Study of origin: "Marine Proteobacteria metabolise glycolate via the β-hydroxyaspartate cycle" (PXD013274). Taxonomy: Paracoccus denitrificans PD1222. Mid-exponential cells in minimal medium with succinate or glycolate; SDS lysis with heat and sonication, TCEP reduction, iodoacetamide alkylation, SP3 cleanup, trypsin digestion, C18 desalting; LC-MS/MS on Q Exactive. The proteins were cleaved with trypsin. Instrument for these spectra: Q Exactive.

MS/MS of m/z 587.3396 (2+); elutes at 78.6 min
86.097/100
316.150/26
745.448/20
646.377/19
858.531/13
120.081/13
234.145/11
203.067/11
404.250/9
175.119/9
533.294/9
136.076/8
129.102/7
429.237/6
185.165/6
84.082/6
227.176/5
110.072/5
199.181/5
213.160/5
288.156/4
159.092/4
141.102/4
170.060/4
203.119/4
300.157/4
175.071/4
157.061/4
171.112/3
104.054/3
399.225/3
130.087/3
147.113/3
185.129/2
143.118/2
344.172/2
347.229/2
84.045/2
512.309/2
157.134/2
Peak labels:
m/z 84.045: imm(E-H2O)
m/z 84.082: imm(K-NH3)
m/z 86.097: imm(L/I)
m/z 129.102: y1-H2O
m/z 130.087: y1-NH3
m/z 143.118: internal GI-CO
m/z 147.113: y1
m/z 171.112: internal GI
m/z 175.071: a2
m/z 185.165: internal LV-CO
m/z 199.181: internal IL-CO
m/z 203.067: b2
m/z 213.160: internal LV
m/z 227.176: internal IL
m/z 234.145: y2
m/z 288.156: a3
m/z 300.157: internal LEG
m/z 316.150: b3
m/z 347.229: y3
m/z 399.225: internal VLEG
m/z 404.250: y4
m/z 429.237: b4
m/z 533.294: y5
m/z 646.377: y6
m/z 745.448: y7
m/z 858.531: y8
Matches:
1. SDILVLEGISK, probability 0.99
Modified residues: none
Molecular formula: C52H92N12O18
Calculated mass: 1172.6653 Da
Explained intensity: 81%
Bonds covered: 9 of 10
Measured neutral mass: 1172.665 Da
Residues the ladder does not order: S1-D2